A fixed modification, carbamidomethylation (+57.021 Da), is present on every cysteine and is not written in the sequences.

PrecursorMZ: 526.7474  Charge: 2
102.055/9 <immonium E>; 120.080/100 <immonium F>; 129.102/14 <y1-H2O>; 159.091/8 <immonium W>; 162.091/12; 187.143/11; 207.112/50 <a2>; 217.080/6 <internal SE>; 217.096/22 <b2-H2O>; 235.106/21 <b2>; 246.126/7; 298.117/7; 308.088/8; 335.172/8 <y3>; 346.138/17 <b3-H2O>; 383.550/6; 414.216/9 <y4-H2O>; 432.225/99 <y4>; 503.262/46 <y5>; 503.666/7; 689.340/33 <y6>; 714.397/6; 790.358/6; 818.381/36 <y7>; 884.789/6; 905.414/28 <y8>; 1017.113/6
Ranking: {"FSEWAPGMK": 0.99}
Modifications: none | Elemental formula: C49H69N11O13S | Theoretical neutral mass: 1051.4797 Da | Mass error: +0.5 ppm | Explained intensity: 86% | Cleavages seen: 6 of 8 | Order not fixed by the main ion series: G7-K9

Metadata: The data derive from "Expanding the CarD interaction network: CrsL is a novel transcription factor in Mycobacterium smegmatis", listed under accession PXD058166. The sample analysed here came from Mycolicibacterium smegmatis. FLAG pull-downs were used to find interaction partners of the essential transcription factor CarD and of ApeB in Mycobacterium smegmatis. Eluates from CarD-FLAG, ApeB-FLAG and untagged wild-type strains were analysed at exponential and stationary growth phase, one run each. Conditions of this sample: material: cells; genotype: wild type (untagged); time: stationary phase (24 h); medium: Middlebrook 7H9 with 0.2% glycerol and 0.05% Tween 80; extract: anti-FLAG immunoprecipitation eluate. Digestion: trypsin. Spectra from Orbitrap Fusion Lumos, fragmentation method HCD.